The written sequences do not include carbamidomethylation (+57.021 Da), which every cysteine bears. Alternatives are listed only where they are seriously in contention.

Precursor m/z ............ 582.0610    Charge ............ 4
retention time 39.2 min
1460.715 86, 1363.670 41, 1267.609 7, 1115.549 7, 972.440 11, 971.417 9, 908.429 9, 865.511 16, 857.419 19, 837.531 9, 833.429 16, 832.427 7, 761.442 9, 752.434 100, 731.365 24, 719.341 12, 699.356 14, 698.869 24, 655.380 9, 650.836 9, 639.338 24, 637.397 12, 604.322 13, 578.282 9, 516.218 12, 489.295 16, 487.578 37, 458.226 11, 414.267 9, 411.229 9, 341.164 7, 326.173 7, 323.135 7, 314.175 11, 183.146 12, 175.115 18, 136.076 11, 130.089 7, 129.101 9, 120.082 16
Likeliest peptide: AKNPLDLLPPSSM[+15.9949]ILDDWKR (highly likely)
Modified residues: oxidation on M13
Formula: C104H169N27O31S
Theoretical neutral mass: 2324.2199 Da
Mass error: -2.1 ppm
Bond coverage: 9 of 19
Order not fixed by the main ion series: A1-P4, L5-D6, P10-I14, W18-R20
Fragment annotation: {"b4": 411.229, "y12^3+": 487.578, "y3": 489.295, "y4": 604.322, "b6": 639.338, "y5": 719.341, "b7": 752.434, "y6": 832.427, "b8": 865.511, "y11": 1363.670, "y12": 1460.715}

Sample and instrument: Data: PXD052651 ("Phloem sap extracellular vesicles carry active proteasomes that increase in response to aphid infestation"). Sample from Cucumis melo var. momordica. The study characterises the proteome of extracellular vesicles isolated from melon phloem sap and asks how it changes in response to aphid infestation. Vesicle samples from aphid-infested and non-infested plants were analysed; each run holds two pooled samples, with two runs per condition. Recorded for this sample: material: phloem sap extracellular vesicles. The proteins were cleaved with trypsin. Acquisition was done on TripleTOF 5600.